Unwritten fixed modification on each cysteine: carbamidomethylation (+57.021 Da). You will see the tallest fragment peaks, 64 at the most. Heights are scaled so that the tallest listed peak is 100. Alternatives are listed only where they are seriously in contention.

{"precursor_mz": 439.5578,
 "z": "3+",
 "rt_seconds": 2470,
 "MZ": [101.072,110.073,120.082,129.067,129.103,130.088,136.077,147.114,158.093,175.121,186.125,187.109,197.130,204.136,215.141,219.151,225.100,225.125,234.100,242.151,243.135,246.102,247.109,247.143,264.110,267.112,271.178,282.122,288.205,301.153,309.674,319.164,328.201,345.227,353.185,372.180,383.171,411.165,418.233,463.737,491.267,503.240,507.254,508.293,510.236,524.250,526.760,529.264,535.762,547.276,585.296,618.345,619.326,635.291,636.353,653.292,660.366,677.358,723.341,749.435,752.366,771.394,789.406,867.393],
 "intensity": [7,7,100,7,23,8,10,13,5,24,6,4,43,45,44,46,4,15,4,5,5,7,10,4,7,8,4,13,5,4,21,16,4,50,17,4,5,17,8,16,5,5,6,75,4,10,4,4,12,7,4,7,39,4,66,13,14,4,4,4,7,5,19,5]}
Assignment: FVGSHELEVN(+0.98)GK
How sure: 99%
Other contenders: -
Modifications: deamidation on N10 | Elemental formula: C58H89N15O20 | Monoisotopic mass: 1315.6408 Da | Error: +8.1 ppm | Cleavages seen: 11 of 11 | Precursor neutral mass: 1315.652 Da | Order taken from the database: none
Assignments:
- 120.082: imm. F
- 219.151: a2
- 204.136: y2
- 129.103: y1-H2O
- 789.406: y7
- 411.165: internal GSHE
- 319.164: y3
- 463.737: y8^2+
- 660.366: y6
- 147.114: y1
- 282.122: internal GSH
- 535.762: y10^2+
- 418.233: y4
- 130.088: y1-NH3
- 264.110: internal GSH-H2O
- 110.073: imm. H
- 547.276: y5
- 507.254: y9^2+
- 186.125: y2-H2O
- 771.394: y7-H2O
- 526.760: y10-H2O^2+
- 372.180: internal ELE
- 301.153: y3-H2O
- 187.109: y2-NH3
- 585.296: y11^2+
- 529.264: y5-H2O
- 247.143: b2

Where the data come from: The digesting enzyme was trypsin. Peptides were fragmented with HCD and the spectra were recorded on Orbitrap Fusion Lumos.